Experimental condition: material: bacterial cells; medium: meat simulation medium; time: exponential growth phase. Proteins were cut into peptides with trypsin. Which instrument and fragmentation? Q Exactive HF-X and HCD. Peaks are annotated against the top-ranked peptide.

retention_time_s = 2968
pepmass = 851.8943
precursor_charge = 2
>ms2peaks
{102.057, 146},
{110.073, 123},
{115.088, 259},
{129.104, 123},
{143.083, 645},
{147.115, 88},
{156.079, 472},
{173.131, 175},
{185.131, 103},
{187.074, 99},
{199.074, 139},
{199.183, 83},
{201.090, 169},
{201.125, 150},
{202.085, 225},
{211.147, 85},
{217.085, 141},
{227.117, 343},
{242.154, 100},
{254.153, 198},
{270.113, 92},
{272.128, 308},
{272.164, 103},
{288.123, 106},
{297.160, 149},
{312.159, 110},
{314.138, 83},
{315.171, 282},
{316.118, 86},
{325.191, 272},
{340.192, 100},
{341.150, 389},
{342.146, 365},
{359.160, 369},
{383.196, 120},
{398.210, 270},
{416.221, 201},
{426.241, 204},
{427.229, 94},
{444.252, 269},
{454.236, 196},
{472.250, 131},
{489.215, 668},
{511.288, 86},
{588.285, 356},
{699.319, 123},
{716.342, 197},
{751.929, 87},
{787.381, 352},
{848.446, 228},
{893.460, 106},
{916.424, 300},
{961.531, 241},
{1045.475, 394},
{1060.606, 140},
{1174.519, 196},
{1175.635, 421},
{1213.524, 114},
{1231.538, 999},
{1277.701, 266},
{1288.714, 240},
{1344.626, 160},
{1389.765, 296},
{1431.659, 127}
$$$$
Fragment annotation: 156.079 -> y1+ +H; 227.117 -> y2+ +A; 342.146 -> y3+ +D; 489.215 -> y4+ +F; 588.285 -> y5+ +V; 716.342 -> y6+ +Q; 787.381 -> y7+ +A; 916.424 -> y8+ +E; 1045.475 -> y9+ +E; 1174.519 -> y10+ +E; 1231.538 -> y11+ +G; 1344.626 -> y12+ +L; 1431.659 -> y13+ +S; 143.083 -> b2+ +AA; 272.128 -> b3+ +E; 359.160 -> b4+ +S; 472.250 -> b5+ +L; 699.319 -> y6-NH3+; 1213.524 -> y11-H2O+; 341.150 -> b4-H2O+; 454.236 -> b5-H2O+; 115.088 -> a2+; 444.252 -> a5+; 173.131 -> int SL-CO; 187.074 -> int GE; 199.074 -> int ES-H2O; 201.090 -> int AE; 201.125 -> int SL; 217.085 -> int ES; 270.113 -> int AES-H2O; 288.123 -> int AES; 316.118 -> int GEE; 102.057 -> immonium E; 110.073 -> immonium H
Matches:
1. AAESLGEEEAQVFDAH: firm
Elemental formula: C72H107N19O29; Calculated monoisotopic mass: 1701.7482 Da; Precursor error: +15.2 ppm; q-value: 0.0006; From protein: Phosphoenolpyruvate-protein phosphotransferase (ptsP, A0AAW9K5H8); Location: 62-77; Organism: Carnobacterium maltaromaticum; Peptide ends: one end was not made by the enzyme; Stretches of unproven order: none